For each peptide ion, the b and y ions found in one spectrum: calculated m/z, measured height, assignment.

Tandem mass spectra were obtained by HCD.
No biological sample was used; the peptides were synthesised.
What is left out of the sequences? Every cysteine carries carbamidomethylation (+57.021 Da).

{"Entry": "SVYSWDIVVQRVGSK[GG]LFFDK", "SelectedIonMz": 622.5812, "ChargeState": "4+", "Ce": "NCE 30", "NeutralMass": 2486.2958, "mz": [147.113,187.108,262.140,350.171,409.208,437.203,513.288,546.310,556.277,584.005,655.864,669.361,684.374,719.894,738.309,767.739,769.428,818.962,851.393,875.504,911.499,933.018,1026.057,1055.552,1069.573,1154.620], "intensity": [40,270,50,50,70,30,30,30,90,20,60,50,50,340,110,90,999,909,30,310,10,470,280,30,180,20], "ann": ["y1","b2","y2","b3","y3","b4","y12^3","y13^3","y4","y14^3","y10^2","y5","y16^3","y11^2","b6","y18^3","y12^2","y13^2","b7","y14^2","y6","y15^2","y16^2","y8","y17^2","y9"]}

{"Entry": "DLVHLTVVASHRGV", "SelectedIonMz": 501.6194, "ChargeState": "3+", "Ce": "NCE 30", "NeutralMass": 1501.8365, "mz": [118.086,175.108,229.118,234.638,278.154,313.672,328.187,363.206,463.264,465.246,468.268,519.806,555.300,578.330,588.336,626.337,637.870,679.377,725.405,778.446,824.474,877.514,925.521,1038.605], "intensity": [110,60,589,90,230,290,150,200,110,150,180,110,599,140,500,999,180,290,240,280,60,170,170,70], "ann": ["y1","y2","b2","y4^2","y5^2","y6^2","b3","y7^2","y9^2","b4","y4","y10^2","y5","b5","y11^2","y6","y12^2","b6","y7","b7","y8","b8","y9","y10"]}

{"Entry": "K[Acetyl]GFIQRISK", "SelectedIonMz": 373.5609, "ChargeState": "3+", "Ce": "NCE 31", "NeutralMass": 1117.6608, "mz": [147.113,228.134,234.145,316.198,372.740,375.203,386.727,446.274,474.785,503.330,631.389,744.473], "intensity": [589,280,250,70,410,350,230,200,619,160,999,789], "ann": ["y1","b2","y2","y5^2","y6^2","b3","b6^2","y7^2","y8^2","y4","y5","y6"]}

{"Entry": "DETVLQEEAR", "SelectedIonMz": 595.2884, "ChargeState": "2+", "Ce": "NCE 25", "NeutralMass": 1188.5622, "mz": [175.119,245.077,246.156,346.124,373.196,375.199,422.730,445.193,473.254,504.241,558.277,632.300,686.336,745.384,844.452,945.500], "intensity": [30,280,70,280,50,60,20,140,100,190,60,480,10,999,280,280], "ann": ["y1","b2","y2","b3","y6^2","y3","y7^2","b4","y8^2","y4","b5","y5","b6","y6","y7","y8"]}

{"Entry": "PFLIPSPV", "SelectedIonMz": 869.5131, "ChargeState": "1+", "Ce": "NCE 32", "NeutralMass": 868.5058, "mz": [215.139,245.128,302.171,358.213,399.224,471.297,512.308,568.349,655.381], "intensity": [609,450,70,999,320,140,50,30,20], "ann": ["y2","b2","y3","b3","y4","b4","y5","b5","b6"]}

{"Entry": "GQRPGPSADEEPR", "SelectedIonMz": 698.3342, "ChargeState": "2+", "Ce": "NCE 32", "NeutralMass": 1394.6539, "mz": [175.119,186.087,272.172,342.188,401.214,450.707,527.744,530.257,866.411,957.427,995.454,1054.480,1124.497,1221.549], "intensity": [70,50,999,310,60,30,50,410,480,30,120,450,739,40], "ann": ["y1","b2","y2","b3","y3","y8^2","y10^2","y4","b9","y9","b10","y10","b11","b12"]}

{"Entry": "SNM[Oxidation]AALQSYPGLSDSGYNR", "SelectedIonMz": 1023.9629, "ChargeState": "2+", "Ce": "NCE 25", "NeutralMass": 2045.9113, "mz": [175.119,289.162,349.118,420.155,491.192,509.247,596.279,604.276,711.306,732.334,798.338,819.367,911.422,923.425,968.443,982.430,1065.496,1228.559,1249.588,1315.591,1443.650,1556.734,1627.771,1698.808], "intensity": [20,30,60,80,140,20,60,140,40,110,120,80,20,30,50,120,999,220,30,350,270,190,80,50], "ann": ["y1","y2","b3","b4","b5","y4","y5","b6","y6","b7","y7","b8","y8","y17^2","y9","b9","y10","y11","b12","y12","y13","y14","y15","y16"]}

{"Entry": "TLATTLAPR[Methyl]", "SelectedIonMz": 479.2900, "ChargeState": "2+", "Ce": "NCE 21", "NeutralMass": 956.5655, "mz": [215.139,286.176,357.224,372.224,387.224,428.766,488.271,571.356,601.356,672.404,743.441], "intensity": [569,240,200,30,80,20,30,270,30,390,999], "ann": ["b2","b3","y3","y7^2","b4","y8^2","b5","y5","b6","y6","y7"]}

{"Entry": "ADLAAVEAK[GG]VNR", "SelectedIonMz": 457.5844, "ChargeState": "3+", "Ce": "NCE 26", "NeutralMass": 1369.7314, "mz": [175.119,187.071,289.162,300.155,315.688,351.206,371.193,388.230,415.728,442.230,465.262,492.261,500.780,536.299,541.298,592.841,630.368,650.354,670.341,701.405,741.378,830.448,929.516,983.516,1000.553,1071.591], "intensity": [80,440,250,470,70,150,290,390,200,120,470,60,589,689,60,450,360,140,30,599,10,999,280,20,190,50], "ann": ["y1","b2","y2","b3","y4^2","y5^2","b4","y3","y6^2","b5","y7^2","b9^2","y8^2","y9^2","b6","y10^2","y4","y11^2","b7","y5","b8","y6","y7","b9","y8","y9"]}

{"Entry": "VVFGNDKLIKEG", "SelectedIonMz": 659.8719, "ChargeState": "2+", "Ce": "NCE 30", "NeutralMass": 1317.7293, "mz": [199.144,205.082,333.177,346.213,403.234,446.261,458.759,487.269,517.277,559.345,560.803,610.338,622.356,687.440,760.399,802.467,873.483,916.510,973.531,986.567,1114.662,1120.600,1219.668], "intensity": [769,70,450,50,40,90,70,110,20,50,999,260,200,100,70,50,190,200,240,260,30,639,30], "ann": ["b2","y2","y3","b3","b4","y4","y8^2","y9^2","b5","y5","y10^2","y11^2","b11^2","y6","b7","y7","b8","y8","y9","b9","b10","y10","y11"]}